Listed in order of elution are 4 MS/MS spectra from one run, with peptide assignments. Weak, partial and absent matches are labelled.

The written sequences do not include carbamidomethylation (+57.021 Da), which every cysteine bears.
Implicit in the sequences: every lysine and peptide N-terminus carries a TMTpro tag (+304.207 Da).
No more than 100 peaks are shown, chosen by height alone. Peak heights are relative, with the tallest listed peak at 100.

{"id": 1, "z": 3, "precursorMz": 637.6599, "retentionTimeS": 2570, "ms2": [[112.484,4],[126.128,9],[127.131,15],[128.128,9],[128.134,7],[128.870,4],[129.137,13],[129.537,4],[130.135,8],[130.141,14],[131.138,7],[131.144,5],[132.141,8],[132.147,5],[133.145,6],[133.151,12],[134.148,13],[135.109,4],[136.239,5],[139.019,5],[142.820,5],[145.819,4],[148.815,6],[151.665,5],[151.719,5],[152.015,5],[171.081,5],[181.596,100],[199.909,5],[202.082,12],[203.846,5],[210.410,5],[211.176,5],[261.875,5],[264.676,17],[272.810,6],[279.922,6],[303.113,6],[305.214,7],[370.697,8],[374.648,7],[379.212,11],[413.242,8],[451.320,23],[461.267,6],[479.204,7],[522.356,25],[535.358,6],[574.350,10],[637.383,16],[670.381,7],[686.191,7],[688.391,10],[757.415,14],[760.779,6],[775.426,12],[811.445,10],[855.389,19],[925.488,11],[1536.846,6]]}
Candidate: SS[Phospho]LNSINSSDAK
How sure: tentative, 60%
Alternatives: S[Phospho]SLNSINSSDAK - speculative, 35%
The fragments leave the site open.
From protein: Dual specificity calcium/calmodulin-dependent 3',5'-cyclic nucleotide phosphodiesterase 1C (Pde1c, Q64338)
Protein's organism: Mus musculus
Ions assigned for the leading candidate:
126.128	tag reporter
127.131	tag reporter
128.128	tag reporter
128.134	tag reporter
129.137	tag reporter
130.135	tag reporter
130.141	tag reporter
131.138	tag reporter
131.144	tag reporter
132.141	tag reporter
132.147	tag reporter
133.145	tag reporter
133.151	tag reporter
134.148	tag reporter
305.214	tag ion
451.320	y1
461.267	b2-98
522.356	y2
574.350	b3-98
688.391	b4-98
775.426	b5-98
811.445	y5
855.389	b5-18
925.488	y6

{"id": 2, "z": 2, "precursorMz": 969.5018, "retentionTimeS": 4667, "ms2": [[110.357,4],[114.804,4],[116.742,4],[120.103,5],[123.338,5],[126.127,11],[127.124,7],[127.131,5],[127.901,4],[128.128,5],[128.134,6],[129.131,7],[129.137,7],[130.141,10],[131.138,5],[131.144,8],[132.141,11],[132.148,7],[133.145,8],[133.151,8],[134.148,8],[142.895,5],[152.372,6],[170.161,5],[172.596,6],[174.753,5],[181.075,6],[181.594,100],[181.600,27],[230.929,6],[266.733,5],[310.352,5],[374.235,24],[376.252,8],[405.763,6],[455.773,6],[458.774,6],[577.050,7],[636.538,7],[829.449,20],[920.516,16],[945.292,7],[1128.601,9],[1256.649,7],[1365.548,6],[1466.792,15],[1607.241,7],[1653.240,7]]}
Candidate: S[Phospho]PLGAEGIPGATAGLSR
How sure: good, 90%
From protein: Myosin XVIIIb (Myo18b, E9PV66)
Protein's organism: Mus musculus
Ions assigned:
126.127	tag reporter
127.124	tag reporter
127.131	tag reporter
128.128	tag reporter
128.134	tag reporter
129.131	tag reporter
129.137	tag reporter
130.141	tag reporter
131.138	tag reporter
131.144	tag reporter
132.141	tag reporter
132.148	tag reporter
133.145	tag reporter
133.151	tag reporter
134.148	tag reporter
829.449	y9
920.516	prec-98^2+
1128.601	y12
1256.649	y14
1466.792	y16

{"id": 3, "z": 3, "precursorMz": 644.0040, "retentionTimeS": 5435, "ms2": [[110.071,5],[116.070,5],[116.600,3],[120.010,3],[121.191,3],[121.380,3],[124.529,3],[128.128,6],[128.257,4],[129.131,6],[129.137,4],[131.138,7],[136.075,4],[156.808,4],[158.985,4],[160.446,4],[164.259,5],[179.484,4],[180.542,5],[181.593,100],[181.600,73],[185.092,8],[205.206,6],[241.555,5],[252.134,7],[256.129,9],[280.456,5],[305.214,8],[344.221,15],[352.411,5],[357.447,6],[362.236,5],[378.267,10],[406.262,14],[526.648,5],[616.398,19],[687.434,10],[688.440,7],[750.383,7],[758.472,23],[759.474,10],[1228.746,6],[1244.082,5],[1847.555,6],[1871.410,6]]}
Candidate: TPLAALGGPGPAPTAAS[Phospho]P
How sure: good, 85%
Alternatives: another sequence or form - speculative, 15%
From protein: Castor zinc finger 1 (Casz1, B1AS46)
Protein's organism: Mus musculus
Ions assigned:
116.070	y1
128.128	tag reporter
129.131	tag reporter
129.137	tag reporter
131.138	tag reporter
185.092	y2-98
252.134	internal PGP
256.129	y3-98
305.214	tag ion
378.267	a1
406.262	b1
616.398	b3
687.434	b4
688.440	b4 isotope
750.383	y9-98
758.472	b5
759.474	b5 isotope

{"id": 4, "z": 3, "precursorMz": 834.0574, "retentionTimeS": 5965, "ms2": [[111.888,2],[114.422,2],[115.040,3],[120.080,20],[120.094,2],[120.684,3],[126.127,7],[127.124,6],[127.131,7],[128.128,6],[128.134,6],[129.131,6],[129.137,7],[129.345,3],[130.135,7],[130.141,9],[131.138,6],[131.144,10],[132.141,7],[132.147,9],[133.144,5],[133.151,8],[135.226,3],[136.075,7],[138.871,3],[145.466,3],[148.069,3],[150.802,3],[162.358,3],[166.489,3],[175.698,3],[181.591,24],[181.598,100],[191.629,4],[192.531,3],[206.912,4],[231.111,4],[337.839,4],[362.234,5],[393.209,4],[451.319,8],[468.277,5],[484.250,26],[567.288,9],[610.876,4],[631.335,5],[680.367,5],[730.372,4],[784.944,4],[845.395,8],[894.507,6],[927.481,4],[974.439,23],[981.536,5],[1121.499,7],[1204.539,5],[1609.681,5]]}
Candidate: YFDDEFTAQSITIT[Phospho]PPDR
How sure: firm, 99%
From protein: RAC-beta serine/threonine-protein kinase (Akt2, Q60823)
Protein's organism: Mus musculus
Ions assigned:
120.080	immonium F
126.127	tag reporter
127.124	tag reporter
127.131	tag reporter
128.128	tag reporter
128.134	tag reporter
129.131	tag reporter
129.137	tag reporter
130.135	tag reporter
130.141	tag reporter
131.138	tag reporter
131.144	tag reporter
132.141	tag reporter
132.147	tag reporter
133.144	tag reporter
133.151	tag reporter
136.075	immonium Y
468.277	b1
484.250	y4
567.288	y5-98
680.367	y6-98
730.372	b3
845.395	b4
894.507	y8-98
974.439	b5
981.536	y9-98
1121.499	b6
1204.539	b7-18

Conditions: Sample species: Mus musculus. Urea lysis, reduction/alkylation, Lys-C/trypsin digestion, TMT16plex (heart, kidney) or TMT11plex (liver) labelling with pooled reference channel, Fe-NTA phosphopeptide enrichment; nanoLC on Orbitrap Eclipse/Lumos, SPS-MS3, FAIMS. The sample: strain: Collaborative Cross strains (mixed in multiplex); material: heart; treatment: fasted 6 hours; extract: Fe-NTA phosphopeptide enrichment; multiplexed samples: male and female mice of 58 Collaborative Cross strains plus pooled reference. The digestion used trypsin. The data were collected using HCD fragmentation.